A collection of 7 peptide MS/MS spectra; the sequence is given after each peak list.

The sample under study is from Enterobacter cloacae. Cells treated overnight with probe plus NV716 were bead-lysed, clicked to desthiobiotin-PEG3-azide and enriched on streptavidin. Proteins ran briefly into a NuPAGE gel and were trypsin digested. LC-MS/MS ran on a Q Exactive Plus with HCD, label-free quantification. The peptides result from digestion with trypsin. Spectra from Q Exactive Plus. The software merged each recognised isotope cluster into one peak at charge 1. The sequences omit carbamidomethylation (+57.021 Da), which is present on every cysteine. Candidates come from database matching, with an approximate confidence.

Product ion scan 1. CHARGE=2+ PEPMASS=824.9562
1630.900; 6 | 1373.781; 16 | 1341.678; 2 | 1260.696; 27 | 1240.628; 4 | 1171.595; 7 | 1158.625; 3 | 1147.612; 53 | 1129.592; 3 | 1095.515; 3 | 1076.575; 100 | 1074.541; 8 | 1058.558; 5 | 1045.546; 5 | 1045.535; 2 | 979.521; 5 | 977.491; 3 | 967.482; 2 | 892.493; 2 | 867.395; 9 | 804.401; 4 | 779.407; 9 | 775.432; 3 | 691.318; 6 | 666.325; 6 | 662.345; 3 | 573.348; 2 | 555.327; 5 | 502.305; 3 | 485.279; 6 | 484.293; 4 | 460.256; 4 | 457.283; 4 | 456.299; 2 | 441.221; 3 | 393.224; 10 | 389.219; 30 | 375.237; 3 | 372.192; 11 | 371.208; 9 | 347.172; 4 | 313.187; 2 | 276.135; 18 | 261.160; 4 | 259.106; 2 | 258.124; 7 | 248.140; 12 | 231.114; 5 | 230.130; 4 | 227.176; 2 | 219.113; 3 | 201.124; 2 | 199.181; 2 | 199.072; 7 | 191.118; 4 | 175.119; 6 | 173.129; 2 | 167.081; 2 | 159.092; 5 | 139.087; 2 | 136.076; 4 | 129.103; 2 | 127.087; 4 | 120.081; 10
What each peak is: 175.119 y1; 393.224 y3; 666.325 y6; 779.407 y7; 892.493 y8; 979.521 y9; 1076.575 y10; 1147.612 y11; 1260.696 y12; 1373.781 y13; 276.135 b2; 389.219 b3; 502.305 b4; 1058.558 y10-H2O; 1129.592 y11-H2O; 258.124 b2-H2O; 259.106 b2-NH3; 371.208 b3-H2O; 372.192 b3-NH3; 484.293 b4-H2O; 485.279 b4-NH3; 555.327 b5-H2O; 248.140 a2; 173.129 internal SI-CO; 191.118 internal FA-CO; 199.181 internal LI-CO; 201.124 internal SI; 219.113 internal FA; 227.176 internal LI; 261.160 internal FL; 120.081 F immonium
Potential peptides: {"QFLIAPSILSADFAR": "99%"}
Calculated mass: 1647.8984 Da | Bond coverage: 10 of 14 | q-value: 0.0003 | Protein's organism: Enterobacter cloacae

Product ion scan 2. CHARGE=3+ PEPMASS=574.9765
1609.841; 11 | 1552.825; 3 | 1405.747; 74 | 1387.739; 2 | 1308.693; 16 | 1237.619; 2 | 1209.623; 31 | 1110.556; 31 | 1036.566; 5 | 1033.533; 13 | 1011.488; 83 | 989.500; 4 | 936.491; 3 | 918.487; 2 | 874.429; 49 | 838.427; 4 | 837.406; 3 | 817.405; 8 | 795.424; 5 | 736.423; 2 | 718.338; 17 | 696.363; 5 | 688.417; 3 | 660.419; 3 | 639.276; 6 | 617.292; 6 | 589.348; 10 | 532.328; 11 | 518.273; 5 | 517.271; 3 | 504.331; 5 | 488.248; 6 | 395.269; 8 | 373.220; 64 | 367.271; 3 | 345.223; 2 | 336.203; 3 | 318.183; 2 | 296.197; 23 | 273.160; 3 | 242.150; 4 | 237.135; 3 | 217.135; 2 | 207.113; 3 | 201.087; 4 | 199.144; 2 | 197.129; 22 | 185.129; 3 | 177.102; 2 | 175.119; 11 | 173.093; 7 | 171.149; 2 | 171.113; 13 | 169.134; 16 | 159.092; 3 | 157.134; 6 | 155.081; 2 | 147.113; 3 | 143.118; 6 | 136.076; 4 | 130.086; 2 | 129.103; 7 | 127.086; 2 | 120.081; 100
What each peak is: 175.119 y1; 373.220 y3; 488.248 y4; 617.292 y5; 718.338 y6; 817.405 y7; 874.429 y8; 1011.488 y9; 1110.556 y10; 1209.623 y11; 1308.693 y12; 1405.747 y13; 1552.825 y14; 518.273 y14 3+; 1609.841 y15; 171.113 b2; 318.183 b3; 1387.739 y13-H2O; 143.118 a2; 169.134 internal PV-CO; 171.149 internal VV-CO; 197.129 internal PV; 199.144 internal VV; 237.135 internal VH; 296.197 internal PVV; 336.203 internal VVH; 395.269 internal PVVV; 532.328 internal PVVVH; 589.348 internal PVVVHG; 120.081 F immonium
Potential peptides: {"LGFPVVVHGVTEDPTR": "99%"}
Calculated mass: 1721.9101 Da | Bond coverage: 14 of 15 | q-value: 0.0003 | Protein's organism: Enterobacter cloacae

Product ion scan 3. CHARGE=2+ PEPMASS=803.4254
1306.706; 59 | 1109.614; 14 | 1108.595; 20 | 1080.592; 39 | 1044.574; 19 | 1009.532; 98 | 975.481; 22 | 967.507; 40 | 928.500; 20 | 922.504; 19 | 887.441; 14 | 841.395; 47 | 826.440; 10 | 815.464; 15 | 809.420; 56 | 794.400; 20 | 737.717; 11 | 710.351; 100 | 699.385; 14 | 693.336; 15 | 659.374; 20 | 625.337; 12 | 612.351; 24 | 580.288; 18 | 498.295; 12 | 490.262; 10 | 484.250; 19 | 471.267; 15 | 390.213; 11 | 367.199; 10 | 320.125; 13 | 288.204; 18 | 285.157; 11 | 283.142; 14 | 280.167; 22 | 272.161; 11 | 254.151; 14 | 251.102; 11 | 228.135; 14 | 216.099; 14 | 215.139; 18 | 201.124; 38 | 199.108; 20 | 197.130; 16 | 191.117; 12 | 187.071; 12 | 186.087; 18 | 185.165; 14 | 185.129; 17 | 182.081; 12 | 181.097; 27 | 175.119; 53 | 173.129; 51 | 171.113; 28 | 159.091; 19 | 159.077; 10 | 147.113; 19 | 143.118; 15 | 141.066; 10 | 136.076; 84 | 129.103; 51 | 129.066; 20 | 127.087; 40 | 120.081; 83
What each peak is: 147.113 y1; 490.262 y5; 710.351 y7; 809.420 y8; 922.504 y9; 1009.532 y10; 1108.595 y11; 1306.706 y13; 187.071 b2; 129.103 y1-H2O; 159.077 a2; 272.161 a3; 498.295 internal PTVSL; 136.076 Y immonium
Potential peptides: {"ADIPTVSLVGYTNAGK": "99%"}
Calculated mass: 1604.8410 Da | Bond coverage: 9 of 15 | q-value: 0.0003 | Protein's organism: Enterobacter cloacae

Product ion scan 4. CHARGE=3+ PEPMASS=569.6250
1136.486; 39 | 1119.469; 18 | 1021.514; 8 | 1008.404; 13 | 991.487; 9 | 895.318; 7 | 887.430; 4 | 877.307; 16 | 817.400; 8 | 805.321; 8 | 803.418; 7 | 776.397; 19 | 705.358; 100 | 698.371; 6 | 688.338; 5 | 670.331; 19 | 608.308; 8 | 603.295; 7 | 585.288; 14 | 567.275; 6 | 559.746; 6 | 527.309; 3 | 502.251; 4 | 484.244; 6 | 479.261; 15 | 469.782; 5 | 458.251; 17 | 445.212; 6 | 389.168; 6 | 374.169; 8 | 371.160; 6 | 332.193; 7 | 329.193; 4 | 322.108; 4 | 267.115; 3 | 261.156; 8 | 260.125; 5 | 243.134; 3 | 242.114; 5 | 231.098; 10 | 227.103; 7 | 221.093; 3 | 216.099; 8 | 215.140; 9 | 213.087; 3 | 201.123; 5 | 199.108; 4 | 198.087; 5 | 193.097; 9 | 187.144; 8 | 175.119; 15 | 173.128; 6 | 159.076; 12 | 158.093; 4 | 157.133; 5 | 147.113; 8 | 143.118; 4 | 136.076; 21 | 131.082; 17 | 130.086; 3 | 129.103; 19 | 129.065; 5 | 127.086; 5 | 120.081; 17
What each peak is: 147.113 y1; 261.156 y2; 131.082 y2 2+; 332.193 y3; 479.261 y4; 608.308 y5; 705.358 y6; 776.397 y7; 991.487 y9; 159.076 b2; 260.125 b3; 389.168 b4; 502.251 b5; 603.295 b6; 803.418 b8; 129.103 y1-H2O; 130.086 y1-NH3; 688.338 y6-NH3; 887.430 y8-NH3; 242.114 b3-H2O; 371.160 b4-H2O; 484.244 b5-H2O; 585.288 b6-H2O; 698.371 b7-H2O; 173.128 internal LS-CO; 187.144 internal IT-CO; 198.087 internal SQ-H2O; 199.108 internal PE-CO; 201.123 internal LS; 213.087 internal TE-H2O; 215.140 internal IT; 216.099 internal SQ; 227.103 internal PE; 231.098 internal TE; 243.134 internal EI; 374.169 internal PEF; 445.212 internal APEF; 120.081 F immonium
Potential peptides: {"SATEITLSQAPEFANK": "99%"}
Calculated mass: 1705.8523 Da | Bond coverage: 14 of 15 | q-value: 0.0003 | Protein's organism: Enterobacter cloacae

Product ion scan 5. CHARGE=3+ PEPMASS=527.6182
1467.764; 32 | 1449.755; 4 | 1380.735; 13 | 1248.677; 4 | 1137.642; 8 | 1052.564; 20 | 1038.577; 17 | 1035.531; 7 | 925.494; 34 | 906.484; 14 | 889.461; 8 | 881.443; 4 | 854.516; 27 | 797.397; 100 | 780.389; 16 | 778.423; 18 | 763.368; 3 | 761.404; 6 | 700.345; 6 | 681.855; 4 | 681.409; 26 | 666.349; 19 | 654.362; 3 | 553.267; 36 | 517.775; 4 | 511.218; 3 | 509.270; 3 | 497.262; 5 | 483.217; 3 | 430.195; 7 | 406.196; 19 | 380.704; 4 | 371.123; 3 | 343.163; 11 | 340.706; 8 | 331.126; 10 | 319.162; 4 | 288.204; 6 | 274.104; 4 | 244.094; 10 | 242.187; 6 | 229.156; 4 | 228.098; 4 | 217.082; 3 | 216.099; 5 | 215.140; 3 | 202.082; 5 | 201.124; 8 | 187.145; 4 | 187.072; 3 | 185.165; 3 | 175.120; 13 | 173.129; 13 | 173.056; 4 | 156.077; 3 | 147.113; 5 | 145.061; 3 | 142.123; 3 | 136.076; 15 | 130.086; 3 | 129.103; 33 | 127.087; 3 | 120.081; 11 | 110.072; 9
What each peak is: 175.120 y1; 700.345 y5; 797.397 y6; 925.494 y7; 1038.577 y8; 1137.642 y9; 1380.735 y11; 1467.764 y12; 201.124 b2; 1248.677 y10-H2O; 1449.755 y12-H2O; 173.129 a2; 202.082 internal SN; 216.099 internal SQ; 242.187 internal IK; 244.094 internal NE; 331.126 internal SNE; 343.163 internal NEV; 430.195 internal SNEV; 120.081 F immonium; 136.076 Y immonium
Potential peptides: {"LSNEVIKPFYSQR": "99%"}
Calculated mass: 1579.8358 Da | Bond coverage: 8 of 12 | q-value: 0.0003

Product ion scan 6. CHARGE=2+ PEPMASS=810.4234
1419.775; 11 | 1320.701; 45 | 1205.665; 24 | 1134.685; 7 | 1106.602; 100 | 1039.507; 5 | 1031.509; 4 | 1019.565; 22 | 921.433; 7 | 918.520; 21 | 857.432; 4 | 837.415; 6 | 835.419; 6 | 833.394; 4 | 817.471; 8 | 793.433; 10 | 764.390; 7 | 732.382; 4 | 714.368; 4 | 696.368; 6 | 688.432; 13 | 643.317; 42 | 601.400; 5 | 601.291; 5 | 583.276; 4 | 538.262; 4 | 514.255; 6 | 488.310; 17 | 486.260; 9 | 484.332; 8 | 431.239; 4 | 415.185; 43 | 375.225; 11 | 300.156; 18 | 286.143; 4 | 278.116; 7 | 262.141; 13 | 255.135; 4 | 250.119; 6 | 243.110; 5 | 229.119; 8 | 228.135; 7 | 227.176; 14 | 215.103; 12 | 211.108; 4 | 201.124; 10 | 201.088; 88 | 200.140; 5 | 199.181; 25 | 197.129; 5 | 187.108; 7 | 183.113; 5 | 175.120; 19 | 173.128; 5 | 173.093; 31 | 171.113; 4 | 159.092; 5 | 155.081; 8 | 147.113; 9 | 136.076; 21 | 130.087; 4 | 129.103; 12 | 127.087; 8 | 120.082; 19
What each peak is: 147.113 y1; 262.141 y2; 375.225 y3; 488.310 y4; 601.400 y5; 688.432 y6; 817.471 y7; 918.520 y8; 1019.565 y9; 1106.602 y10; 1205.665 y11; 1320.701 y12; 1419.775 y13; 201.088 b2; 300.156 b3; 415.185 b4; 514.255 b5; 601.291 b6; 129.103 y1-H2O; 130.087 y1-NH3; 583.276 b6-H2O; 173.093 a2; 486.260 a5; 173.128 internal SL-CO; 183.113 internal SL-H2O; 187.108 internal VS; 199.181 internal LL-CO; 201.124 internal SL; 211.108 internal EV-H2O; 215.103 internal VD; 227.176 internal LL; 229.119 internal EV
Potential peptides: {"AEVDVSTTESLLIDK": "99%"}
Calculated mass: 1618.8301 Da | Bond coverage: 13 of 14 | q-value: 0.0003 | Protein's organism: Enterobacter cloacae

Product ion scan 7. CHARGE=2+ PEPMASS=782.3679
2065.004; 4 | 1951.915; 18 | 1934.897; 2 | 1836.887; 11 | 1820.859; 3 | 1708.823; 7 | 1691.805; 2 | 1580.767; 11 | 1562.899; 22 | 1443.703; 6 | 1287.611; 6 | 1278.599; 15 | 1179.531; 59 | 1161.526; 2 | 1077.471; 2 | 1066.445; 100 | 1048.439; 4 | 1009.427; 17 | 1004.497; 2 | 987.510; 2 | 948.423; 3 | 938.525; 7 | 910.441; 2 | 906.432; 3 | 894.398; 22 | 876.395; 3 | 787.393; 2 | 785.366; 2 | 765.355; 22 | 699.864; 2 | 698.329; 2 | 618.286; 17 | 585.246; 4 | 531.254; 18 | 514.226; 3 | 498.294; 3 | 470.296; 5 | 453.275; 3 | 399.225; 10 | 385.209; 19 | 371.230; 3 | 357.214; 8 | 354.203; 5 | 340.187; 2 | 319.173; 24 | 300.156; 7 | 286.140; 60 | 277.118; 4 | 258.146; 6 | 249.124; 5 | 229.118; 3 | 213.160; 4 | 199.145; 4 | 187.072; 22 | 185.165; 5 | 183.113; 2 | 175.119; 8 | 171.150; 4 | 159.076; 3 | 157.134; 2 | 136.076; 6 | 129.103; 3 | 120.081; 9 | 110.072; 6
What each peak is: 175.119 y1; 319.173 y3; 531.254 y5; 618.286 y6; 765.355 y7; 894.398 y8; 1009.427 y9; 1066.445 y10; 1179.531 y11; 1278.599 y12; 187.072 b2; 286.140 b3; 385.209 b4; 498.294 b5; 514.226 y5-NH3; 876.395 y8-H2O; 1048.439 y10-H2O; 1161.526 y11-H2O; 159.076 a2; 258.146 a3; 357.214 a4; 470.296 a5; 171.150 internal VV-CO; 185.165 internal VL-CO; 199.145 internal VV; 213.160 internal VL; 229.118 internal EV; 249.124 internal EF-CO; 277.118 internal EF; 120.081 F immonium
Potential peptides: {"GEVVLGDEFSPDGSR": "99%"}
Calculated mass: 1562.7213 Da | Bond coverage: 11 of 14 | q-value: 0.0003 | Protein's organism: Enterobacter cloacae